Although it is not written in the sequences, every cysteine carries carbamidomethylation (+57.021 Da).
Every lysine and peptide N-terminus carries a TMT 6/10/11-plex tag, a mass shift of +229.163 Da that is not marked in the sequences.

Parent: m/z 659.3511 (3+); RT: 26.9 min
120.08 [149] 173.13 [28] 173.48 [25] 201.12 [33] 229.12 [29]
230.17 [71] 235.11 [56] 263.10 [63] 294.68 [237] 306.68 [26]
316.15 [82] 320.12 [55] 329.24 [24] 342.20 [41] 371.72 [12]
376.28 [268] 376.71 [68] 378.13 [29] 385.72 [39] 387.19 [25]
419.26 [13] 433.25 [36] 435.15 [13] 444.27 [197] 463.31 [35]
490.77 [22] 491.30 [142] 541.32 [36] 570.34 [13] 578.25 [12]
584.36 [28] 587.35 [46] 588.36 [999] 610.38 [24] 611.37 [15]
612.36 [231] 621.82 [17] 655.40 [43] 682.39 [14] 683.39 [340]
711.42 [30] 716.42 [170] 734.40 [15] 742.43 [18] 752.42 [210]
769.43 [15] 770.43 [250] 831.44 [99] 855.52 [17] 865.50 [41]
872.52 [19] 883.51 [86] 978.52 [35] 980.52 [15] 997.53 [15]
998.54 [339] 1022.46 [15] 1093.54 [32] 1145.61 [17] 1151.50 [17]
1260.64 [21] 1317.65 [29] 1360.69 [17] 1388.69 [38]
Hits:
  VDPAASLDFDGAPDK (0.99)
Modifications: only the fixed ones | Formula: C82[13C]8H140N18[15N]2O29 | Precursor error: +0.5 ppm | From protein: Pherophorin domain-containing protein (CHLRE_03g155300v5, A0A2K3DW03) | Protein's organism: Chlamydomonas reinhardtii | Neutral mass: 1975.031 Da | Order taken from the database: none
Marked peaks:
y3 588.36
b5 683.39
b8 998.54
y1 376.28
b6 770.43
y3++ 294.68
b4 612.36
b6-H2O 752.42
b2 444.27
y5 716.42
F immonium 120.08
y2 491.30
y6 831.44
b7 883.51
internal SLD 316.15
tag ion 230.17
internal DF 263.10
internal DF-CO 235.11
internal FDG 320.12
a5 655.40
b7-H2O 865.50
b12 1388.69
b3 541.32
y7 978.52
internal SL 201.12
y8 1093.54
b11 1317.65
internal DFD 378.13
internal LD 229.12
internal SL-CO 173.13
a4 584.36
internal ASLD 387.19
b1 329.24
b10 1260.64
a6 742.43
a7 855.52
b9 1145.61
b8-H2O 980.52
internal DFDG 435.15
y3-H2O 570.34

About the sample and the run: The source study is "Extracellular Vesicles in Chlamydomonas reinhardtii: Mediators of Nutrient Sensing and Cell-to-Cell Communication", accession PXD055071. Source species: Chlamydomonas reinhardtii. Conditions of this sample: material: extracellular vesicles from culture medium. Protein cleavage by trypsin. Peptides were fragmented with HCD and the spectra were recorded on Orbitrap Fusion.